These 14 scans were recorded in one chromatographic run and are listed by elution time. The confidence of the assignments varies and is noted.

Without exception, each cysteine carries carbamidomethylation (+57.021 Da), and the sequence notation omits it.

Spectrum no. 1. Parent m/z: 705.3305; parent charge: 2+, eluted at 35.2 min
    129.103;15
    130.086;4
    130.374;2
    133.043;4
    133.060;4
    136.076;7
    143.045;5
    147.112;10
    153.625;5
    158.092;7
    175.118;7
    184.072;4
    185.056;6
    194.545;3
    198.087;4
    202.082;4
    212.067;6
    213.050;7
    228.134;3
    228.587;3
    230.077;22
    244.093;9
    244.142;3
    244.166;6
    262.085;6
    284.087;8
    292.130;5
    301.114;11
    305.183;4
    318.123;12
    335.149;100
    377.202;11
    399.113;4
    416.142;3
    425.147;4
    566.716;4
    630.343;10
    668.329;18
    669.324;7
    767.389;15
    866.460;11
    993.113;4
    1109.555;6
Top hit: NN(deam)ADQVVYQTEK
Confidence: favoured
Alternatives: N(deam)NADQVVYQTEK - outside chance
Fragment matches under the best match: 129.103 [y1-H2O] | 130.086 [y1-NH3] | 136.076 [immonium Y] | 147.112 [y1] | 202.082 [a2] | 212.067 [b2-H2O] | 213.050 [b2-NH3] | 230.077 [b2] | 284.087 [b3-NH3] | 301.114 [b3] | 377.202 [y3] | 399.113 [b4-NH3] | 416.142 [b4] | 668.329 [y5] | 767.389 [y6] | 866.460 [y7] | 1109.555 [y9]

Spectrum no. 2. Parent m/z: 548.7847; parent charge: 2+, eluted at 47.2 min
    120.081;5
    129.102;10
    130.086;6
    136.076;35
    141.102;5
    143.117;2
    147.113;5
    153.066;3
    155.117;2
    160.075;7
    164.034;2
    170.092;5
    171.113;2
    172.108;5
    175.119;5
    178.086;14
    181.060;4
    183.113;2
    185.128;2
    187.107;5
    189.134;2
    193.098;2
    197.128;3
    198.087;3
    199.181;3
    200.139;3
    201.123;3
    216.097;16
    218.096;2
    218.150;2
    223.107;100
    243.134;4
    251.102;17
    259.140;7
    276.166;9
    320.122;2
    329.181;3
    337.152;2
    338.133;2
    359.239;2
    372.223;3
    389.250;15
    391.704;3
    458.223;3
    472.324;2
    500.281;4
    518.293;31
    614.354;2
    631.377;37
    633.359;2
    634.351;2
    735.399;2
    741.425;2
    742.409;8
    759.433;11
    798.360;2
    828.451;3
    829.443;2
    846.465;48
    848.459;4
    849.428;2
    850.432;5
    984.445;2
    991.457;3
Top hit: SYSQIEISR(me)
Confidence: probable
Stretches of unproven order: S1-Y2
Fragment matches: 136.076 [immonium Y] | 172.108 [y1-NH3] | 183.113 [int(IS-H2O)] | 189.134 [y1] | 198.087 [int(SQ-H2O)] | 201.123 [int(IS)] | 216.097 [int(SQ)] | 223.107 [a2] | 243.134 [int(IE)] | 251.102 [b2] | 259.140 [y2-NH3] | 276.166 [y2] | 320.122 [b3-H2O] | 329.181 [int(SQI)] | 338.133 [b3] | 372.223 [y3-NH3] | 389.250 [y3] | 458.223 [int(SQIE)] | 500.281 [y4-H2O] | 518.293 [y4] | 614.354 [y5-NH3] | 631.377 [y5] | 741.425 [y6-H2O] | 742.409 [y6-NH3] | 759.433 [y6] | 828.451 [y7-H2O] | 829.443 [y7-NH3] | 846.465 [y7]

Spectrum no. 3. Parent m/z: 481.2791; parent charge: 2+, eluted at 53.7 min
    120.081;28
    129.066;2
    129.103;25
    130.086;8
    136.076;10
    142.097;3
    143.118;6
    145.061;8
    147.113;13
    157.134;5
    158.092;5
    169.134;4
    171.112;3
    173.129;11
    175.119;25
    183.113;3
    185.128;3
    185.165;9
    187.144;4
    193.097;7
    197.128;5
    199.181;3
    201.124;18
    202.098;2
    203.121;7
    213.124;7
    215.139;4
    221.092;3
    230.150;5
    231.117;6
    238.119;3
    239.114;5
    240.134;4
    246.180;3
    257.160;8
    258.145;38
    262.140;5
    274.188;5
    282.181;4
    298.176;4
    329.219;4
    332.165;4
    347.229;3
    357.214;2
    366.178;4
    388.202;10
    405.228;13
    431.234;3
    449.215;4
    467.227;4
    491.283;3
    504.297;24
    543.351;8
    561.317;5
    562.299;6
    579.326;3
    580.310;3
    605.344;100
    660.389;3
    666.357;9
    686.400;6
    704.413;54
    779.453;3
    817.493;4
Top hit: SGLVTVMVR
Confidence: secure
Stretches of unproven order: S1-G2
Fragment matches: 143.118 [int(GL-CO)] | 145.061 [b2] | 158.092 [y1-NH3] | 171.112 [int(GL)] | 173.129 [int(VT-CO)] | 175.119 [y1] | 183.113 [int(VT-H2O)] | 201.124 [int(VT)] | 203.121 [int(VM-CO)] | 230.150 [a3] | 231.117 [int(VM)] | 240.134 [b3-H2O] | 257.160 [y2-NH3] | 258.145 [b3] | 274.188 [y2] | 329.219 [a4] | 332.165 [int(TVM)] | 357.214 [b4] | 388.202 [y3-NH3] | 405.228 [y3] | 431.234 [int(VTVM)] | 504.297 [y4] | 605.344 [y5] | 686.400 [y6-H2O] | 704.413 [y6] | 817.493 [y7]

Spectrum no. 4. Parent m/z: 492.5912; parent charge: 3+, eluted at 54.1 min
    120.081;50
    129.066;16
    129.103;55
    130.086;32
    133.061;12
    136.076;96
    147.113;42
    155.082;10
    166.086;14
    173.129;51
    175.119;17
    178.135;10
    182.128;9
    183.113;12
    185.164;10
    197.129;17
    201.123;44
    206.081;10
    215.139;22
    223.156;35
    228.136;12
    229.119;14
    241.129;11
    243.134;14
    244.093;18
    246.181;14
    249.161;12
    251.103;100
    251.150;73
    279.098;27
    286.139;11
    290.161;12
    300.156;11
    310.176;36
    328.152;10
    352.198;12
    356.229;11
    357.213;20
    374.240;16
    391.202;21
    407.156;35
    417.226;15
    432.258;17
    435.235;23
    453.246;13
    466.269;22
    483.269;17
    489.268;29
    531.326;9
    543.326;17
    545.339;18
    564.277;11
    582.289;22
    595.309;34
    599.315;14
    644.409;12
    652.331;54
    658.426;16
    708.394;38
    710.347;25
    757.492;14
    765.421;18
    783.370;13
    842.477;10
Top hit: HLTTEQIYDQVK with an M+1 precursor
Confidence: secure
Stretches of unproven order: H1-L2
Fragment matches: 129.103 [y1-H2O] | 130.086 [y1-NH3] | 136.076 [immonium Y] | 147.113 [y1] | 223.156 [a2] | 246.181 [y2] | 251.150 [b2] | 352.198 [b3] | 356.229 [y3-H2O] | 357.213 [y3-NH3] | 374.240 [y3] | 407.156 [int(YDQ)] | 435.235 [b4-H2O] | 453.246 [b4] | 489.268 [y4] | 564.277 [b5-H2O] | 582.289 [b5] | 652.331 [y5] | 710.347 [b6] | 765.421 [y6]

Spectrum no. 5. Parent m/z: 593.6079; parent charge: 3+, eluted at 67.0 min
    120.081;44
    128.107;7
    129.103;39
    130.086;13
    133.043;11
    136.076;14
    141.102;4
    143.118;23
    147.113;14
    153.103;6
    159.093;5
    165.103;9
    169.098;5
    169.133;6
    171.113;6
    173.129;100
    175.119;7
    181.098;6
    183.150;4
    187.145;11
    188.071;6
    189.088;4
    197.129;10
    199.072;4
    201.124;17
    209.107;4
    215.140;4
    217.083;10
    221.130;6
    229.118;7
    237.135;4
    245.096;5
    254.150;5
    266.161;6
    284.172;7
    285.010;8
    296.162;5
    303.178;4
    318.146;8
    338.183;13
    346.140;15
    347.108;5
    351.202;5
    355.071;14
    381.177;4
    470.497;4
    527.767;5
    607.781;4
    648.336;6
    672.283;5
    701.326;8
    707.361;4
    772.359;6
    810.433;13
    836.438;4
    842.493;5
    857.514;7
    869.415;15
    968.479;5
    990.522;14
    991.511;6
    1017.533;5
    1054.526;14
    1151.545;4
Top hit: SLDTFCPM(ox)GPCIVHK with an M+1 precursor
Confidence: probable
Stretches of unproven order: S1-L2, D3-F5, P7-M8, G9-V13
Fragment matches: 120.081 [immonium F] | 129.103 [y1-H2O] | 130.086 [y1-NH3] | 133.043 [immonium C(cam)] | 147.113 [y1] | 173.129 [a2] | 201.124 [b2] | 266.161 [y2-H2O] | 284.172 [y2] | 527.767 [y9²⁺] | 607.781 [y10²⁺] | 810.433 [y7] | 990.522 [y9-CH4SO] | 1054.526 [y9]

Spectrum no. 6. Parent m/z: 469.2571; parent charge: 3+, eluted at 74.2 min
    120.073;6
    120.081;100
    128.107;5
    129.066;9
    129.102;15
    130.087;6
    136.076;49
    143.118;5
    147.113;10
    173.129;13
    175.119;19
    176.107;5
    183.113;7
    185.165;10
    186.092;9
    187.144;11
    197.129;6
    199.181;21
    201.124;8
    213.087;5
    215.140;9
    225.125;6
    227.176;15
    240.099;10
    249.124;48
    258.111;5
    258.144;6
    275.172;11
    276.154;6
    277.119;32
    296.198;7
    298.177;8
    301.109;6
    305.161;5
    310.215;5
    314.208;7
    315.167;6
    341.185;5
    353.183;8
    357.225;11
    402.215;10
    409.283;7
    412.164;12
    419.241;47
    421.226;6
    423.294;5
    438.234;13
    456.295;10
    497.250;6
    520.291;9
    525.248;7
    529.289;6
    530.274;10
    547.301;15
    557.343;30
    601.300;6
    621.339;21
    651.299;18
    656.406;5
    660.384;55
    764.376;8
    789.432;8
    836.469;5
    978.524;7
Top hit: EQIGSGLVTVM(ox)VR with an M+1 precursor
Confidence: favoured
Fragment matches: 175.119 [y1] | 240.099 [b2-H2O] | 258.111 [b2] | 353.183 [b3-H2O] | 357.225 [y3-CH4SO] | 421.226 [y3] | 456.295 [y4-CH4SO] | 520.291 [y4] | 557.343 [y5-CH4SO] | 621.339 [y5] | 656.406 [y6-CH4SO]

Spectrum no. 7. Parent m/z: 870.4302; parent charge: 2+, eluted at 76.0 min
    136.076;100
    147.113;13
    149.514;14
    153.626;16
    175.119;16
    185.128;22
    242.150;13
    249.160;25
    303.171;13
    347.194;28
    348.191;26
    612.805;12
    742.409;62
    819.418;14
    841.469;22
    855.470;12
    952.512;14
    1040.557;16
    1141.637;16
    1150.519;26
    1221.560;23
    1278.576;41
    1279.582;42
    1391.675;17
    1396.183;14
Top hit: IAYIGASEDMANASAVR with an M+1 precursor
Confidence: probable
Stretches of unproven order: I1-A2, S7-D9, M10-V16
Fragment matches: 136.076 [immonium Y] | 175.119 [y1] | 185.128 [b2] | 242.150 [int(IGA)] | 348.191 [b3] | 819.418 [y8] | 1150.519 [y11] | 1221.560 [y12] | 1278.576 [y13] | 1279.582 [y13 13C] | 1391.675 [y14]

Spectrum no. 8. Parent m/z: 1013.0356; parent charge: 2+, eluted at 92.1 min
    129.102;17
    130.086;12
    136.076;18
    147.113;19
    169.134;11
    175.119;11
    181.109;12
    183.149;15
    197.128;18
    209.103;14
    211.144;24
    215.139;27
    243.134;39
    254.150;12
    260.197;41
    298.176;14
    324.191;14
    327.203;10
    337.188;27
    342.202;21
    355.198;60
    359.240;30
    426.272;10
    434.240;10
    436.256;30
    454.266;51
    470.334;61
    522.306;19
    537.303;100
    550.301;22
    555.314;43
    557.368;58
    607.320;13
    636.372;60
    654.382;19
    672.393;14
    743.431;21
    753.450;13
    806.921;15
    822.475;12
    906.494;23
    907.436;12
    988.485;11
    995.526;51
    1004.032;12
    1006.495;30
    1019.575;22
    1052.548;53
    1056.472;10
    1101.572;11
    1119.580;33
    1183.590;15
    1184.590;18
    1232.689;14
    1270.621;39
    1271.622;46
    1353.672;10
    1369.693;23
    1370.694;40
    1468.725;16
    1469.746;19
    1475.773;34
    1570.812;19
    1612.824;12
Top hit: ELVAHGADNVLYADSPLLK
Confidence: favoured
Fragment matches: 129.102 [y1-H2O] | 130.086 [y1-NH3] | 136.076 [immonium Y] | 147.113 [y1] | 181.109 [int(AH-CO)] | 183.149 [int(PL-CO)] | 209.103 [int(AH)] | 211.144 [int(PL)] | 215.139 [a2] | 243.134 [b2] | 260.197 [y2] | 298.176 [int(SPL)] | 324.191 [b3-H2O] | 327.203 [int(NVL)] | 342.202 [b3] | 470.334 [y4] | 522.306 [a5] | 550.301 [b5] | 557.368 [y5] | 607.320 [b6] | 654.382 [y6-H2O] | 672.393 [y6] | 743.431 [y7] | 806.921 [y15²⁺] | 906.494 [y8] | 988.485 [b10-H2O] | 1004.032 [prec-H2O²⁺] | 1006.495 [b10] | 1019.575 [y9] | 1101.572 [b11-H2O] | 1119.580 [b11] | 1232.689 [y11] | 1353.672 [b13] | 1475.773 [y14] | 1612.824 [y15]

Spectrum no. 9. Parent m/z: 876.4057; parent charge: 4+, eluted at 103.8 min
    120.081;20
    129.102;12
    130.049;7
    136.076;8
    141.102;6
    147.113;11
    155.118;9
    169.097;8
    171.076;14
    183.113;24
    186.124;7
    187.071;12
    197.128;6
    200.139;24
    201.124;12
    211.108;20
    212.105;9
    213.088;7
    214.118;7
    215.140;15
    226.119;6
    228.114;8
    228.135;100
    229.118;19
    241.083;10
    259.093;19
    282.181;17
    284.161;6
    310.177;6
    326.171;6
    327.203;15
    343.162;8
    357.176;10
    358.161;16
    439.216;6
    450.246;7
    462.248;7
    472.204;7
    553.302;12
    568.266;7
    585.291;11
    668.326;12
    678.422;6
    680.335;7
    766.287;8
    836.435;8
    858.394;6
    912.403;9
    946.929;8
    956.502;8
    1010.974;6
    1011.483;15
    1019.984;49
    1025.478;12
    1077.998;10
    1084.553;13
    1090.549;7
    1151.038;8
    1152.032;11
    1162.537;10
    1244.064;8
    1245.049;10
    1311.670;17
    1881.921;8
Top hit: LNVEEISTEGEFDPNIHNAVMHIEDDKYDK with an M+1 precursor
Confidence: probable
Stretches of unproven order: L1-N2, I6-E9, G10-E11, F12-D13, P14-N18, A19-M21, E24-D25, K27-D29
Fragment matches: 120.081 [immonium F] | 129.102 [y1-H2O] | 136.076 [immonium Y] | 147.113 [y1] | 183.113 [int(IS-H2O)] | 186.124 [int(NV-CO)] | 187.071 [int(EG)] | 200.139 [a2] | 201.124 [int(IS)] | 211.108 [b2-NH3] | 212.105 [int(PN)] | 213.088 [int(DP)] | 214.118 [int(NV)] | 228.135 [b2] | 229.118 [int(VE)] | 241.083 [int(EE-H2O)] | 259.093 [int(EE)] | 310.177 [b3-NH3] | 327.203 [b3] | 343.162 [int(NVE)] | 358.161 [int(VEE)] | 439.216 [b4-NH3] | 462.248 [int(PNIH)] | 472.204 [int(NVEE)] | 553.302 [y4] | 568.266 [b5-NH3] | 585.291 [b5] | 668.326 [y5] | 680.335 [y17³⁺] | 912.403 [y7] | 1010.974 [b18-H2O²⁺] | 1011.483 [y17-NH3²⁺] | 1019.984 [b18²⁺] | 1025.478 [y8] | 1151.038 [y19²⁺] | 1162.537 [y9] | 1244.064 [y21²⁺]

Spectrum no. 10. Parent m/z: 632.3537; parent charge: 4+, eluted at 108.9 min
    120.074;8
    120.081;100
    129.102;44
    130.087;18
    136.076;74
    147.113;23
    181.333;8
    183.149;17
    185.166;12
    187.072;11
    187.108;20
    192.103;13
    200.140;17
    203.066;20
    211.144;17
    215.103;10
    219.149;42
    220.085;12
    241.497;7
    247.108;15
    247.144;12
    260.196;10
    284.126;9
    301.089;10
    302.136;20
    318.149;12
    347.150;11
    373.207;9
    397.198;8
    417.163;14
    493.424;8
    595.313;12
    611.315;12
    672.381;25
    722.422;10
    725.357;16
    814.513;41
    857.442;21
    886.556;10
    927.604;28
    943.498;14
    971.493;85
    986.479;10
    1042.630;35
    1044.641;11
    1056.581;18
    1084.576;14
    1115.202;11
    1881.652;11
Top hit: FVDRPLENIVSDVDISTRPLLK
Confidence: secure
Stretches of unproven order: F1-V2, D3-N8, S11-V13, S16-L20
Fragment matches: 120.081 [immonium F] | 129.102 [y1-H2O] | 130.087 [y1-NH3] | 147.113 [y1] | 183.149 [int(PL-CO)] | 187.108 [int(VS)] | 203.066 [int(SD)] | 211.144 [int(PL)] | 215.103 [int(VD)] | 219.149 [a2] | 247.144 [b2] | 260.196 [y2] | 284.126 [int(VSD-H2O)] | 302.136 [int(VSD)] | 417.163 [int(SDVD)] | 672.381 [y12²⁺] | 814.513 [y7] | 927.604 [y8] | 943.498 [a8] | 971.493 [b8] | 1042.630 [y9] | 1056.581 [a9] | 1084.576 [b9]

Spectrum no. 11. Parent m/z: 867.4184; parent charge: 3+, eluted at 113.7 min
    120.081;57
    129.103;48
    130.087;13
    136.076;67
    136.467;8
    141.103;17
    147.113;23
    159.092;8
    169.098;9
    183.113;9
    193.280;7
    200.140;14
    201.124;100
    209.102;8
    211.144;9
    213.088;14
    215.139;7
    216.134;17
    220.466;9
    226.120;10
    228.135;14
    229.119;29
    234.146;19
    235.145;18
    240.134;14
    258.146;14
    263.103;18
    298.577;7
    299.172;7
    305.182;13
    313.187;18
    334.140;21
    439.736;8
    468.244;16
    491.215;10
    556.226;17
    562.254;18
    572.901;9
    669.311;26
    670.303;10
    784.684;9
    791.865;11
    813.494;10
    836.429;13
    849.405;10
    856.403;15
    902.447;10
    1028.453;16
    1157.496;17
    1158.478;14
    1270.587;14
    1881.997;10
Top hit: DIFDALNIDPSKIEGDASTEYASK with an M+1 precursor
Confidence: secure
Stretches of unproven order: D1-I2, F3-D4, L6-I8, D9-K12, G15-D16, A17-E20
Fragment matches: 120.081 [immonium F] | 129.103 [y1-H2O] | 130.087 [y1-NH3] | 136.076 [immonium Y] | 147.113 [y1] | 200.140 [int(LN-CO)] | 201.124 [a2] | 213.088 [int(DP)] | 216.134 [y2-H2O] | 228.135 [int(LN)] | 229.119 [b2] | 234.146 [y2] | 263.103 [int(FD)] | 299.172 [int(ALN)] | 305.182 [y3] | 313.187 [int(PSK)] | 334.140 [int(FDA)] | 468.244 [y4] | 491.215 [b4] | 562.254 [b5] | 849.405 [y16²⁺] | 856.403 [y8] | 902.447 [b8] | 1028.453 [y10] | 1157.496 [y11] | 1270.587 [y12]

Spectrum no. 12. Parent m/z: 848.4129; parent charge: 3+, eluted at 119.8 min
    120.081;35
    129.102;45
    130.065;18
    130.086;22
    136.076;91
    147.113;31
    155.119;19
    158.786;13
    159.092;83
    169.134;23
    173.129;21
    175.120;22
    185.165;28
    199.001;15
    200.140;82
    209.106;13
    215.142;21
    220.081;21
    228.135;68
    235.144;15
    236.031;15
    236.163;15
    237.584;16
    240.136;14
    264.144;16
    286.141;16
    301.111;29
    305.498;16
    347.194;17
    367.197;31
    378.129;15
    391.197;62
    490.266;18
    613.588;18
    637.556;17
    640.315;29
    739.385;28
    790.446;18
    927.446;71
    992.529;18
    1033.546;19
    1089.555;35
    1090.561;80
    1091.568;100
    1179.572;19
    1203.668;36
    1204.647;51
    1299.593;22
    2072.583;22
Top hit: LMDESGIN(deam)GILVGDSLGMVCLGYK with an M+1 precursor
Confidence: probable
Stretches of unproven order: L1-V12, G13-L16, G17-M18, C20-L21, G22-Y23
Fragment matches: 129.102 [y1-H2O] | 130.086 [y1-NH3] | 136.076 [immonium Y] | 147.113 [y1] | 286.141 [int(GIN(deam))] | 367.197 [y3] | 640.315 [y5] | 739.385 [y6] | 927.446 [y8] | 1299.593 [y12]

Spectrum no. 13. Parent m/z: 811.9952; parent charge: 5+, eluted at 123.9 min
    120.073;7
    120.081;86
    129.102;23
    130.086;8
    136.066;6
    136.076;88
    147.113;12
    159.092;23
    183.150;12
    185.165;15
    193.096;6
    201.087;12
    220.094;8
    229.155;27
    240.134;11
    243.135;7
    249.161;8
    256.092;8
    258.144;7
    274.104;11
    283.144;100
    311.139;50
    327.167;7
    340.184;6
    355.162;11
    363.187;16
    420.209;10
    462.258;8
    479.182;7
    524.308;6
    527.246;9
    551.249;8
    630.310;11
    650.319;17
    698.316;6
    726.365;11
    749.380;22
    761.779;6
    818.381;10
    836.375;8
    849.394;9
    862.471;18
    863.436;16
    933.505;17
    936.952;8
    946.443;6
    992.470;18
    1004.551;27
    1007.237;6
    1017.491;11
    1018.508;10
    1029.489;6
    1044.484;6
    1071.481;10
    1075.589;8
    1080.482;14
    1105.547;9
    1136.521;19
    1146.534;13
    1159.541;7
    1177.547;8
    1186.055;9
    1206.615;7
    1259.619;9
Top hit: FYIGYEEKEPLAEIVLDDFNKDSMTIEHTYVSEK with an M+3 precursor
Confidence: probable
Stretches of unproven order: F1-Y2, I3-E9, P10-I14, L16-M24, T29-Y30, S32-E33
Fragment matches: 120.081 [immonium F] | 129.102 [y1-H2O] | 130.086 [y1-NH3] | 136.076 [immonium Y] | 147.113 [y1] | 201.087 [int(AE)] | 243.135 [int(EI)] | 258.144 [y2-H2O] | 283.144 [a2] | 311.139 [b2] | 363.187 [y3] | 462.258 [y4] | 524.308 [int(PLAEI)] | 726.365 [y6] | 863.436 [y7] | 992.470 [y8] | 1071.481 [y18-NH3²⁺] | 1105.547 [y9] | 1136.521 [y19²⁺] | 1159.541 [b9] | 1177.547 [y20-NH3²⁺] | 1186.055 [y20²⁺] | 1206.615 [y10]

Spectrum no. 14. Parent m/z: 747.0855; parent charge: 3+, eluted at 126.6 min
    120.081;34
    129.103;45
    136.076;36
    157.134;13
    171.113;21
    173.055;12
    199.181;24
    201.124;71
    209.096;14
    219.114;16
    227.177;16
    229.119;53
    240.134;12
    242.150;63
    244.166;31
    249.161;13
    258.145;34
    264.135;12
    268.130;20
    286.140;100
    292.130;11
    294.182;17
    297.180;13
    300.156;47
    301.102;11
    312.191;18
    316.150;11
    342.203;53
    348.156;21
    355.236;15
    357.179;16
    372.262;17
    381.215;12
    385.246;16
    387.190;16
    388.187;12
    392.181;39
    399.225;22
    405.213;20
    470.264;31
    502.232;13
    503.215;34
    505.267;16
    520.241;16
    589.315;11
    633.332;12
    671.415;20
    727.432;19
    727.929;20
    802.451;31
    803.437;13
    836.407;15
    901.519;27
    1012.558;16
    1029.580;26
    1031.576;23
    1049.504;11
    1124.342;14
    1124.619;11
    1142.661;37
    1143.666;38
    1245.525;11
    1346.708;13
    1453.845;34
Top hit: DGILADISPTILQVMGLEKPK with an M+1 precursor
Confidence: secure
Stretches of unproven order: D1-G2, D6-S8, P9-I11, G16-E18, P20-K21
Fragment matches: 129.103 [y1-H2O] | 173.055 [b2] | 242.150 [y4-H2O²⁺] | 244.166 [y2] | 258.145 [a3] | 268.130 [b3-H2O] | 286.140 [b3] | 294.182 [int(PTI-H2O)] | 300.156 [int(LAD)] | 312.191 [int(PTI)] | 316.150 [int(DIS)] | 355.236 [y3-NH3] | 372.262 [y3] | 381.215 [b4-H2O] | 387.190 [int(ADIS)] | 399.225 [b4] | 470.264 [b5] | 671.415 [y6] | 727.432 [y13²⁺] | 727.929 [y13²⁺ 13C] | 802.451 [y7] | 901.519 [y8] | 1012.558 [y9-NH3] | 1029.580 [y9] | 1142.661 [y10] | 1143.666 [y10 13C] | 1453.845 [y13]

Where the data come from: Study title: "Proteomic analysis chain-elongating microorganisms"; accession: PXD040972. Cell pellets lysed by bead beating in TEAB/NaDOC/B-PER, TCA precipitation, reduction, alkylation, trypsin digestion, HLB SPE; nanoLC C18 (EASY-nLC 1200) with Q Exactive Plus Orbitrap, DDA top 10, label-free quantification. The sample: organism: Clostridium kluyveri-dominated enrichment culture; material: cell pellet; medium: mineral medium. Proteins were subjected to digestion with trypsin. These are HCD spectra.